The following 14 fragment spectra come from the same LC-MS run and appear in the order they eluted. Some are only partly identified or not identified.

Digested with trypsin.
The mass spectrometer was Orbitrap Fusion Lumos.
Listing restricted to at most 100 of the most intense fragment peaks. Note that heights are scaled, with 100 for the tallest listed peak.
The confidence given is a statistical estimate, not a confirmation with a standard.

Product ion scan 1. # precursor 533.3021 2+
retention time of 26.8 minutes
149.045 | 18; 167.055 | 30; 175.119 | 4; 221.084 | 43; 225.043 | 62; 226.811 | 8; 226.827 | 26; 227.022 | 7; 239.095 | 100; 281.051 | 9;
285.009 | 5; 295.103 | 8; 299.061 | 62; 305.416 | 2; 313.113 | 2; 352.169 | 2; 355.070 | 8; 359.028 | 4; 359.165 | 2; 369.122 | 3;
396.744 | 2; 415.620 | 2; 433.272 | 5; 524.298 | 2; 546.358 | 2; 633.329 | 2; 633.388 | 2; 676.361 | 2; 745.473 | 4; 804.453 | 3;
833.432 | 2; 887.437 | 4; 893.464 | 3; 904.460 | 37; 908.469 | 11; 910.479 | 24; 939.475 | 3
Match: [TMTpro]-QLSGNSR (prob. 0.65)
Matched peaks: 175.119 = y1, 359.165 = y3-NH3, 433.272 = b1, 524.298 = prec-H2O^2+, 546.358 = b2, 633.329 = y6, 633.388 = b3, 804.453 = b5

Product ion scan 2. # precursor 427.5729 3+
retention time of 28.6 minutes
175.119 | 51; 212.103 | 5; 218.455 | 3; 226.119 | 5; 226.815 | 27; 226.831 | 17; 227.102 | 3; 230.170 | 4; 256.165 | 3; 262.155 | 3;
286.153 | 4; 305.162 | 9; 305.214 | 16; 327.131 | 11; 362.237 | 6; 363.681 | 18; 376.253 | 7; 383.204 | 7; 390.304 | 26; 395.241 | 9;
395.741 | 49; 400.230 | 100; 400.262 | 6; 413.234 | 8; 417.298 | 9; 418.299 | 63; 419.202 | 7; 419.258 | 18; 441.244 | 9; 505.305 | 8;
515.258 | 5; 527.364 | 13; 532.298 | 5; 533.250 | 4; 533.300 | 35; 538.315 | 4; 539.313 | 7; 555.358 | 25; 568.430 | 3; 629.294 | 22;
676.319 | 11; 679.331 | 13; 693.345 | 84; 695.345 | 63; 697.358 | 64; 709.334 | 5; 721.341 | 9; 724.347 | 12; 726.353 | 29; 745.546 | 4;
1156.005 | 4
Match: [TMTpro]-IHPNDPQR (prob. 0.95)
Matched peaks: 175.119 = y1, 212.103 = internal PN, 226.119 = internal PQ, 286.153 = y2-NH3, 305.214 = tag ion, 327.131 = internal PND, 363.681 = y6^2+, 383.204 = y3-NH3, 390.304 = a1, 400.230 = y3, 418.299 = b1, 441.244 = b5^2+, 515.258 = y4, 527.364 = a2, 555.358 = b2, 629.294 = y5, 726.353 = y6

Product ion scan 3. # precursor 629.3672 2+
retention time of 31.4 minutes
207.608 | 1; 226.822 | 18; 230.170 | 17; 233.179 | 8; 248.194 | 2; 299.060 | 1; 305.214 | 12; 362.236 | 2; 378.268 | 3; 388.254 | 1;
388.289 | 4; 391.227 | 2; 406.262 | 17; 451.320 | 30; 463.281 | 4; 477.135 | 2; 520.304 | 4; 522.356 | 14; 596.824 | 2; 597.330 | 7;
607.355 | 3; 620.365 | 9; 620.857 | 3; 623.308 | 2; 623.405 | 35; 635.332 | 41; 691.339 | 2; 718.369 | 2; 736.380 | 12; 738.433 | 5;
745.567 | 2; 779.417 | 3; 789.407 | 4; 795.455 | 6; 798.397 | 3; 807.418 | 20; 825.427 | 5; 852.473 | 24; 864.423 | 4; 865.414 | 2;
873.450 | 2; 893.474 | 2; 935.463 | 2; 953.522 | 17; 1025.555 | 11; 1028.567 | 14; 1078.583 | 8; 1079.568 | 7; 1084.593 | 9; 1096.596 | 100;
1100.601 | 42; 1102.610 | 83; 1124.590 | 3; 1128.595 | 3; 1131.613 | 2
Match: [TMTpro]-TGGDTAK[TMTpro] (prob. 0.95)
Matched peaks: 305.214 = tag ion, 378.268 = a1, 406.262 = b1, 451.320 = y1, 463.281 = b2, 520.304 = b3, 522.356 = y2, 620.365 = prec-H2O^2+, 620.857 = prec-NH3^2+, 623.405 = y3, 635.332 = b4, 718.369 = b5-H2O, 736.380 = b5, 738.433 = y4, 779.417 = a6, 789.407 = b6-H2O, 795.455 = y5, 807.418 = b6, 852.473 = y6

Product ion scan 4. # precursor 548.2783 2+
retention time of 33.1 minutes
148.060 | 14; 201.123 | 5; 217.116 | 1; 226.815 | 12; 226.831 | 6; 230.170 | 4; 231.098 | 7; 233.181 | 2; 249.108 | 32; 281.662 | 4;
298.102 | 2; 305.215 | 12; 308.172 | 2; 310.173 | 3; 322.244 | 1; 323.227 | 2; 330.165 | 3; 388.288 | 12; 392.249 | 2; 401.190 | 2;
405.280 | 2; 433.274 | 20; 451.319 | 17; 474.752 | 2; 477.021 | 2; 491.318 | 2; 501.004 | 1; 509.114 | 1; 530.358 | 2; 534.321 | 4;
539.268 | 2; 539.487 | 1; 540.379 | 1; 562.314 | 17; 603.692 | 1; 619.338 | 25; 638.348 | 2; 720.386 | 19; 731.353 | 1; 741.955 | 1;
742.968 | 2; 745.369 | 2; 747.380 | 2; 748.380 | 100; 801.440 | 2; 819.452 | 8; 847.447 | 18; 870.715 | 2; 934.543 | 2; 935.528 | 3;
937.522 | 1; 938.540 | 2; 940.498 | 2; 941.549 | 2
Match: [TMTpro]-QEGEVTE (prob. 0.90)
Matched peaks: 148.060 = y1, 201.123 = internal VT, 231.098 = y2-H2O, 249.108 = y2, 305.215 = tag ion, 330.165 = y3-H2O, 405.280 = a1, 433.274 = b1, 534.321 = a2, 539.268 = prec-H2O^2+, 562.314 = b2, 619.338 = b3, 720.386 = a4, 731.353 = b4-NH3, 748.380 = b4, 819.452 = a5, 847.447 = b5

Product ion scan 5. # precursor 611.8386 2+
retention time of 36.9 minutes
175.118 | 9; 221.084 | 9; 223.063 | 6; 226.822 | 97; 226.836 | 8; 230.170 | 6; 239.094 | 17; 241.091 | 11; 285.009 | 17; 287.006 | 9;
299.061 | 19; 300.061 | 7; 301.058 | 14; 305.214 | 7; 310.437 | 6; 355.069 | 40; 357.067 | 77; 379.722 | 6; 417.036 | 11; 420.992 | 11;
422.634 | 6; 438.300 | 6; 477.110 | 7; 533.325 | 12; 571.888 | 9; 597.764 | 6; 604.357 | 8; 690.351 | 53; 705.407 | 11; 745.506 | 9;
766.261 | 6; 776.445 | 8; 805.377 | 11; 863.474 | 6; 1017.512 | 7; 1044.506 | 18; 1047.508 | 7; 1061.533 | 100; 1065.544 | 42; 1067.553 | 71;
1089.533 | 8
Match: [TMTpro]-LDATASQGR (prob. 0.90)
Matched peaks: 175.118 = y1, 305.214 = tag ion, 533.325 = b2, 604.357 = b3, 690.351 = y7, 705.407 = b4, 776.445 = b5, 805.377 = y8, 863.474 = b6

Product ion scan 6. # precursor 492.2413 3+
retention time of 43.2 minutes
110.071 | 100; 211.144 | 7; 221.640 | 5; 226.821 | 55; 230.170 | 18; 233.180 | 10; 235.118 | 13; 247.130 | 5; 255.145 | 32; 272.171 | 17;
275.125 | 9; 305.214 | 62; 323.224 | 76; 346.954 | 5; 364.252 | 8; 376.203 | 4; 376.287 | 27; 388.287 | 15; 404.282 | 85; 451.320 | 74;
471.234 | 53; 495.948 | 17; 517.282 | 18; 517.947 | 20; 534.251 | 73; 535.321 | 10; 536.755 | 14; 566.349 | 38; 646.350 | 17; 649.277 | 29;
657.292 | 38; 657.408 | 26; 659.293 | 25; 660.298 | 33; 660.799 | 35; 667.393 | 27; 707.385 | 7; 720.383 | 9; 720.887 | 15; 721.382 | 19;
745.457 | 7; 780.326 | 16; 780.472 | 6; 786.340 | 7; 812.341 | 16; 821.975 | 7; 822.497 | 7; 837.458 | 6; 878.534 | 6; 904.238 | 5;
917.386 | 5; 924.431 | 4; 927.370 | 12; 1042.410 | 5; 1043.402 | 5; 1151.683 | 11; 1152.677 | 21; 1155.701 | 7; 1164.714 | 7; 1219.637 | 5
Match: [TMTpro]-SRDYDMMPR (prob. 0.98)
Matched peaks: 255.145 = y2-NH3, 272.171 = y2, 305.214 = tag ion, 364.252 = a1, 471.234 = b5^2+, 534.251 = y4, 536.755 = b6^2+, 646.350 = b3-NH3, 649.277 = y5, 812.341 = y6, 924.431 = b5-NH3, 927.370 = y7

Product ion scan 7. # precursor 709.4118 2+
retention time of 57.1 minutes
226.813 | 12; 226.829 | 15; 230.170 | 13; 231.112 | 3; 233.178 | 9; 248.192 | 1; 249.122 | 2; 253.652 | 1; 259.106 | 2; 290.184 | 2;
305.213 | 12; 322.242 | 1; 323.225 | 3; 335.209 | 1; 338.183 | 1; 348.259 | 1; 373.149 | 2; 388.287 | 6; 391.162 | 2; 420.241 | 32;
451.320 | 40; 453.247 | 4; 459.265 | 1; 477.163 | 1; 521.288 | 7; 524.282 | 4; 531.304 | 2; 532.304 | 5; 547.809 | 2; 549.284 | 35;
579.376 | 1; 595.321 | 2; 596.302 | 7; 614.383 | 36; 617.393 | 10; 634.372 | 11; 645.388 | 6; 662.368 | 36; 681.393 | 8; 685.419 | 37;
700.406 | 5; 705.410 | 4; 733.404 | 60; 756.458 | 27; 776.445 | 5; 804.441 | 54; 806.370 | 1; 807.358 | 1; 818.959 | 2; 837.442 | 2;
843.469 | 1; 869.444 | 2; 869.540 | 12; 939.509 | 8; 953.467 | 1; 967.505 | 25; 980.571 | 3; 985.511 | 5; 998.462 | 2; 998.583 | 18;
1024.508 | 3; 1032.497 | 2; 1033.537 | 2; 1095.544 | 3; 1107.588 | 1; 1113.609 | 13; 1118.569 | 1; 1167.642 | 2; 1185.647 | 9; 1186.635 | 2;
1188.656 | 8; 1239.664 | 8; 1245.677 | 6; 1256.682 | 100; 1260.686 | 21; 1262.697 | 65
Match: [TMTpro]-DELAAYK[TMTpro] (prob. 0.95)
Matched peaks: 305.213 = tag ion, 420.241 = b1, 451.320 = y1, 521.288 = a2, 549.284 = b2, 614.383 = y2, 634.372 = a3, 662.368 = b3, 685.419 = y3, 700.406 = prec-H2O^2+, 705.410 = a4, 733.404 = b4, 756.458 = y4, 776.445 = a5, 804.441 = b5, 869.540 = y5, 939.509 = a6, 967.505 = b6, 980.571 = y6-H2O, 998.583 = y6

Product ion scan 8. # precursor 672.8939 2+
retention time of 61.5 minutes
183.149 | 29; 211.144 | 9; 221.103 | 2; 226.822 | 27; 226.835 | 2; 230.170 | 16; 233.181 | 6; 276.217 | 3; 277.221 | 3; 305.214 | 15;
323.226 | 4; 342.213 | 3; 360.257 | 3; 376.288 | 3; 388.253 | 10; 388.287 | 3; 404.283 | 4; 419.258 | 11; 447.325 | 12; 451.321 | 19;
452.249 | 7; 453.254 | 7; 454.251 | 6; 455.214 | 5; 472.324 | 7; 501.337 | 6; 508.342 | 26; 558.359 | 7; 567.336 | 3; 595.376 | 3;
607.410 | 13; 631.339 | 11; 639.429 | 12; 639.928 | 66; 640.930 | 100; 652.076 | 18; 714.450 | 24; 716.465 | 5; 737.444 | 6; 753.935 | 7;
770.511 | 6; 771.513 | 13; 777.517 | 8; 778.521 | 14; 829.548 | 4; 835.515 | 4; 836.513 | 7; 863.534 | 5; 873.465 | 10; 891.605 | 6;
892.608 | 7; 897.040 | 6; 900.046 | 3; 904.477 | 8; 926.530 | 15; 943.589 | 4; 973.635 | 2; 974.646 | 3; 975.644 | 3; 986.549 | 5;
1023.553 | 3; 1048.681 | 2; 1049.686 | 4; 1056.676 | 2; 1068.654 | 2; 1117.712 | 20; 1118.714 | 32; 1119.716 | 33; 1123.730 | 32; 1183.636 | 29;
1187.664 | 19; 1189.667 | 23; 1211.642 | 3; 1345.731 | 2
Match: [TMTpro]-NPDIEIIAR (prob. 0.40)
Matched peaks: 305.214 = tag ion, 342.213 = y3-NH3, 419.258 = b1, 472.324 = y4, 631.339 = b3, 714.450 = y6, 873.465 = b5, 926.530 = y8, 986.549 = b6

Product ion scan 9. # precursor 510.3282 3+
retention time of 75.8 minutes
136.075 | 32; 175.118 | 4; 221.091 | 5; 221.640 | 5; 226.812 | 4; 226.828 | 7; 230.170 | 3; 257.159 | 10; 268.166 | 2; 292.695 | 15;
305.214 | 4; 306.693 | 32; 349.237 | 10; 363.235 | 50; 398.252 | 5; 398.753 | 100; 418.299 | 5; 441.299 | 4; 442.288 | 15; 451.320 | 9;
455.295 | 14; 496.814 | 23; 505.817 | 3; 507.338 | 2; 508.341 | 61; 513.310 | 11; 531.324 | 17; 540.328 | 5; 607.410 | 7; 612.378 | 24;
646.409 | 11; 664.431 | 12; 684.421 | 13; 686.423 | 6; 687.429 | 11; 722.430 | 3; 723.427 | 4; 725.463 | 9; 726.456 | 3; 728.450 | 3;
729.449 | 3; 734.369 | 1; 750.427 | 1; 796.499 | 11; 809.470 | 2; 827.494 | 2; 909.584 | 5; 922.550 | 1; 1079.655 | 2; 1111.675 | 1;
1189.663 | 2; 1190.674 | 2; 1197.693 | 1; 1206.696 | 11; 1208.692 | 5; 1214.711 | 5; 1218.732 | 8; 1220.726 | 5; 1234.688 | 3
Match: [TMTpro]-LLDYLK[TMTpro]R (prob. 0.55)
Matched peaks: 136.075 = Imm-Y, 175.118 = y1, 305.214 = tag ion, 418.299 = b1, 442.288 = y4^2+, 607.410 = y2, 646.409 = b3, 809.470 = b4, 922.550 = b5, 1111.675 = y6
Probable co-eluting peptide: [TMTpro]-HAVIALTSIYGVGK[TMTpro] [z=4] - 451.320 = y1, 508.341 = y2, 513.310 = b2, 612.378 = b3, 664.431 = y4, 725.463 = b4, 796.499 = b5, 827.494 = y5, 909.584 = b6

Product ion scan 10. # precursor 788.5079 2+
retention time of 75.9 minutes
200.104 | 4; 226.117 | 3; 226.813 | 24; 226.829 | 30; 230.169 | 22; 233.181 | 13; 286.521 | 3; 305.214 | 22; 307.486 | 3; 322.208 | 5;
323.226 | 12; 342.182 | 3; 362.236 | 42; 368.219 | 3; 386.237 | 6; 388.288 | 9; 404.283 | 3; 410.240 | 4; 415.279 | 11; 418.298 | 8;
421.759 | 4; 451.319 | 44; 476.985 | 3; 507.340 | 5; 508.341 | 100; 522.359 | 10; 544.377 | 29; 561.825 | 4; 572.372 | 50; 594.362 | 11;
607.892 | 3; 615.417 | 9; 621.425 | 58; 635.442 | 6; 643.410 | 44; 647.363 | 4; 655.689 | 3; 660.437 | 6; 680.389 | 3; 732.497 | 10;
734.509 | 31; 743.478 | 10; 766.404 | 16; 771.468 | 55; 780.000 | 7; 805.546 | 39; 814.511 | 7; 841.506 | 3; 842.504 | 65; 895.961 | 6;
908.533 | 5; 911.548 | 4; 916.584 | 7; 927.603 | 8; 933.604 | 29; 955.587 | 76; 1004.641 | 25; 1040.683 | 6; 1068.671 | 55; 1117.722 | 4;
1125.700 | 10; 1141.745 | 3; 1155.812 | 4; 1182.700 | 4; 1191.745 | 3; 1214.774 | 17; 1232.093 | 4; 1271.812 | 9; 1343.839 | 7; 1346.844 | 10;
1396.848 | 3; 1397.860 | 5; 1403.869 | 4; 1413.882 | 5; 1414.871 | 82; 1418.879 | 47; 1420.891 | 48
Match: [TMTpro]-QLPQAVIAK[TMTpro] (prob. 0.90)
Matched peaks: 305.214 = tag ion, 410.240 = internal LPQA, 451.319 = y1, 522.359 = y2, 572.372 = y8^2+, 615.417 = a3, 635.442 = y3, 643.410 = b3, 734.509 = y4, 743.478 = a4, 771.468 = b4, 780.000 = prec-NH3^2+, 805.546 = y5, 814.511 = a5, 842.504 = b5, 916.584 = y6-NH3, 933.604 = y6, 1125.700 = b8

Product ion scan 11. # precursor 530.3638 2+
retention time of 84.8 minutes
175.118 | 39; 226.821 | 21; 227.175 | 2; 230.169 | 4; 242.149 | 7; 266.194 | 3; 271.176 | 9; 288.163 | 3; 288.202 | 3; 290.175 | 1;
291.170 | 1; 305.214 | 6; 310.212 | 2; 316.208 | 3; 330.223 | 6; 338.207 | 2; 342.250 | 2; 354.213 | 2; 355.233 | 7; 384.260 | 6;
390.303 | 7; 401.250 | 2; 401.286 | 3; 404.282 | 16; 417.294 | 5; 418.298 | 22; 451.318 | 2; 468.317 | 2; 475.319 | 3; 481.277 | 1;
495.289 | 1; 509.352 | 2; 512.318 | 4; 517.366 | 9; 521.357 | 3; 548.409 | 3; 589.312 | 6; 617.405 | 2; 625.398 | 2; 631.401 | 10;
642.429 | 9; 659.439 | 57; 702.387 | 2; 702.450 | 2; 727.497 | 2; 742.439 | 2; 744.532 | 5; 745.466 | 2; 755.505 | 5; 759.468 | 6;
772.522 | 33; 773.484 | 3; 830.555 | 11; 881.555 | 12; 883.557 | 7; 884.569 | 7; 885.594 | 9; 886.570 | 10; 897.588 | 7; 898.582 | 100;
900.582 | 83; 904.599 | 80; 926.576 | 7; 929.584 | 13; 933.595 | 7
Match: [TMTpro]-IGLALIR (prob. 0.55)
Matched peaks: 175.118 = y1, 242.149 = internal GLA, 271.176 = y2-NH3, 288.202 = y2, 305.214 = tag ion, 355.233 = internal GLAL, 384.260 = y3-NH3, 390.303 = a1, 401.286 = y3, 418.298 = b1, 475.319 = b2, 521.357 = prec-H2O^2+, 625.398 = y6-NH3, 642.429 = y6, 659.439 = b4, 744.532 = a5, 772.522 = b5

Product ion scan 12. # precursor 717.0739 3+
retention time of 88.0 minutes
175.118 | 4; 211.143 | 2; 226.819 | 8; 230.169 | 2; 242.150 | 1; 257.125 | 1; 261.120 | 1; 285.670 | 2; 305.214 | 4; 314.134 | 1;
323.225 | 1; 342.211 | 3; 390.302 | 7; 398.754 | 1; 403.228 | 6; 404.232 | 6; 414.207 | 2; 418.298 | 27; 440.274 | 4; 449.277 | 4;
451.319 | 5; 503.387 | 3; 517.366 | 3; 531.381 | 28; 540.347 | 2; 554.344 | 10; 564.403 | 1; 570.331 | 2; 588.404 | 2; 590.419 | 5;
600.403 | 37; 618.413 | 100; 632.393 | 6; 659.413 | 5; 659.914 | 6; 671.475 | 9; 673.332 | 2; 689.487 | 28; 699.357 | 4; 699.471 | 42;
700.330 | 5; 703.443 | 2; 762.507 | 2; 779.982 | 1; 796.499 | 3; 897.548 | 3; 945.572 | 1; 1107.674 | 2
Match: [TMTpro]-QHLLTPIPIIQQAMAGN (prob. 0.80)
Matched peaks: 261.120 = y3, 285.670 = b2^2+, 305.214 = tag ion, 342.211 = b3^2+, 398.754 = b4^2+, 440.274 = b5-H2O^2+, 449.277 = b5^2+, 554.344 = b7^2+, 570.331 = b2, 659.413 = b9^2+, 659.914 = b9^2+ isotope, 779.982 = b11^2+, 796.499 = b4, 897.548 = b5, 1107.674 = b7

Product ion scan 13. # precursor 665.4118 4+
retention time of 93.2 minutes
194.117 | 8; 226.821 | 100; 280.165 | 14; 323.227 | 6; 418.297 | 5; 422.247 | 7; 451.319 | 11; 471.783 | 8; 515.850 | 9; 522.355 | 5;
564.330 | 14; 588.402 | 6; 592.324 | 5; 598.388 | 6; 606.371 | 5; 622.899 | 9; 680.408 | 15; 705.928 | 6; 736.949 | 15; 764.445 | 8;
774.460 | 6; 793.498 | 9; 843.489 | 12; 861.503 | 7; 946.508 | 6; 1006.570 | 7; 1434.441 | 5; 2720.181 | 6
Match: [TMTpro]-TGTPLSVLIIDVDK[TMTpro]FK[TMTpro] (prob. 0.99)
Matched peaks: 451.319 = y1, 515.850 = y3^2+, 564.330 = b3, 598.388 = y2, 622.899 = y5^2+, 680.408 = y6^2+, 736.949 = y7^2+, 774.460 = b5, 793.498 = y8^2+, 843.489 = b6-H2O, 861.503 = b6

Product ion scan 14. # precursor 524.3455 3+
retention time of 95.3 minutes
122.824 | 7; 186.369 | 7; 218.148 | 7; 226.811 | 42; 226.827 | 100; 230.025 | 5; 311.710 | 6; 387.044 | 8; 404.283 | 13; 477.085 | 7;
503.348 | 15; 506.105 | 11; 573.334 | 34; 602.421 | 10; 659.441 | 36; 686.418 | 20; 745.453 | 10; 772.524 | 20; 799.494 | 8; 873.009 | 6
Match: [TMTpro]-VVVGLLLGEVIR (prob. 0.98)
Matched peaks: 404.283 = b1, 503.348 = b2, 573.334 = y5, 602.421 = b3, 659.441 = b4, 686.418 = y6, 772.524 = b5, 799.494 = y7